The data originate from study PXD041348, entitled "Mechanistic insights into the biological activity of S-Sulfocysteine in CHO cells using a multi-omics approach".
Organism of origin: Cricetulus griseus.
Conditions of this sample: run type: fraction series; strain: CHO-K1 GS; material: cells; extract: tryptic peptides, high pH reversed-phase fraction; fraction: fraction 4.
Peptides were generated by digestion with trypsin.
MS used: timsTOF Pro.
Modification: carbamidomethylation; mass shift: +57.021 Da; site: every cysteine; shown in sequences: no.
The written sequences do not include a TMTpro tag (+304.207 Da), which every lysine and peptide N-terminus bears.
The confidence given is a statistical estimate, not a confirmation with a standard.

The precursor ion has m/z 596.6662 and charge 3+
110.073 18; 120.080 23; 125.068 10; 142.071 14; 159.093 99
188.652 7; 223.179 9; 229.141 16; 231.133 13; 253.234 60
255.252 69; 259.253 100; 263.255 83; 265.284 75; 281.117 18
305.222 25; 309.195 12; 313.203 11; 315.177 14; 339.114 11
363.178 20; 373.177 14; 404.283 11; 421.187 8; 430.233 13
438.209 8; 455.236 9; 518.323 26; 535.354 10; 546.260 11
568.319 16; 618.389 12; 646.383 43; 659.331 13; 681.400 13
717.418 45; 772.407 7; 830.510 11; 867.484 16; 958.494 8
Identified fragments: 659.331 y6+ | 772.407 y7+ +L | 958.494 y8+ +W | 404.283 b1+ +V | 518.323 b2+ +N | 646.383 b3+ +Q | 717.418 b4+ +A | 830.510 b5+ +I | 618.389 a3+ | 159.093 immonium W
Peptide call: VNQAIWLLCT(-h2o)GAR
P(correct): 0.85
Elemental formula: C74[13C]7H131N21[15N]2O20S | Calculated mass: 1786.9837 Da | Intensity explained: 28% | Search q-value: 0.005 | Source protein: Small ribosomal subunit protein uS7 (Rps5, A0A061HTF9) | Location: 147-159 | Observed mass: 1786.977 Da